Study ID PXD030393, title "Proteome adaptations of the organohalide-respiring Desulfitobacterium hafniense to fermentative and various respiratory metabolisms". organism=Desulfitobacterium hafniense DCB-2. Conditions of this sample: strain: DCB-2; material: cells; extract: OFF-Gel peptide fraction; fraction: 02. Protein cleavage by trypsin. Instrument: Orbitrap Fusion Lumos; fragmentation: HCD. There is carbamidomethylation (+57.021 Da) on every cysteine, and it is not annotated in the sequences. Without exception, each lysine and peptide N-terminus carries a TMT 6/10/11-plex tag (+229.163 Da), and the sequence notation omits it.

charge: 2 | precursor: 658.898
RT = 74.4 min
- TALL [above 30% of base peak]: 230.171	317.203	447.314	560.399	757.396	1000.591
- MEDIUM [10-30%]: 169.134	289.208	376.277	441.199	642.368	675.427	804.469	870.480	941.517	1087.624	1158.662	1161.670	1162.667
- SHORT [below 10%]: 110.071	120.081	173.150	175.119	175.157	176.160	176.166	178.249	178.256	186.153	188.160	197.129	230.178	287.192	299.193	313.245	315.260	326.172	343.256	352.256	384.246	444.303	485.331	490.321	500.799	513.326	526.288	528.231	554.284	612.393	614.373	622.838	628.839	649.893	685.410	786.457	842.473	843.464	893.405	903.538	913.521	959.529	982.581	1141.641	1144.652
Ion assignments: 230.17 (cleaved tag) | 757.40 (b5) | 1000.59 (y7) | 317.20 (b1) | 560.40 (y3) | 447.31 (y2) | 376.28 (y1) | 289.21 (a1) | 804.47 (y5) | 675.43 (y4) | 441.20 (internal-PVED) | 169.13 (internal-PV-CO) | 870.48 (b6) | 941.52 (b7) | 642.37 (b4) | 513.33 (b3) | 485.33 (a3) | 197.13 (internal-PV) | 903.54 (y6) | 326.17 (internal-PVE) | 649.89 (p-H2O²⁺) | 614.37 (a4) | 786.46 (y5-H2O) | 500.80 (y7²⁺) | 913.52 (a7) | 554.28 (internal-PVEDI) | 982.58 (y7-H2O)
Putative IDs:
* SPVEDIAK (99%)
Chemical formula: C53[13C]8H103N11[15N]2O18 | Bond coverage: 7 of 7 | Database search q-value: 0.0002 | Protein: 4Fe-4S ferredoxin iron-sulfur binding domain protein (Dhaf_2076, B8FRX5) | Protein's organism: Desulfitobacterium hafniense | Precursor neutral mass: 1315.781 Da | Residues the ladder does not order: none